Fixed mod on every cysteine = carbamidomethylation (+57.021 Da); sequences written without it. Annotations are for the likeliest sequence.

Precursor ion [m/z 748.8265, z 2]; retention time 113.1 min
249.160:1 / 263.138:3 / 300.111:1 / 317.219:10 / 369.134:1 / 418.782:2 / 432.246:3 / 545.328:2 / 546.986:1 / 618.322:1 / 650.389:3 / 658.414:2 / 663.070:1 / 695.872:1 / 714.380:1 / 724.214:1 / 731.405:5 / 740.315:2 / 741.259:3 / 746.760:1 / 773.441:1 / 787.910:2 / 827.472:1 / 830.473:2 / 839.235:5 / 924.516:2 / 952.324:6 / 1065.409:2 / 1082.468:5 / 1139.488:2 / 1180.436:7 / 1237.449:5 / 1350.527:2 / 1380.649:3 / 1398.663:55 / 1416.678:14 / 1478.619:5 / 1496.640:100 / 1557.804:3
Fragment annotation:
432.246 → y4
545.328 → y5
658.414 → y6
773.441 → y7
724.214 → b5
839.235 → b6
952.324 → b7
1065.409 → b8
1237.449 → b10
1350.527 → b11
741.259 → b6-98
1139.488 → b10-98
740.315 → p-17(2+)
1496.640 → p
ID: S[+79.9663]QY[+79.9663]GKDLIGDLK - 0.80 or S[+79.9663]QY[+79.9663]GKDLIDGLK - 0.10
The order of two neighbouring residues is in doubt.
Observed mass: 1495.638 Da

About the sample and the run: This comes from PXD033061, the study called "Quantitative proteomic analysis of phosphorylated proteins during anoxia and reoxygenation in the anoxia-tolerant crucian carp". Species sampled: Carassius carassius. The protein sample was treated with trypsin for digestion. Instrument for these spectra: Q Exactive.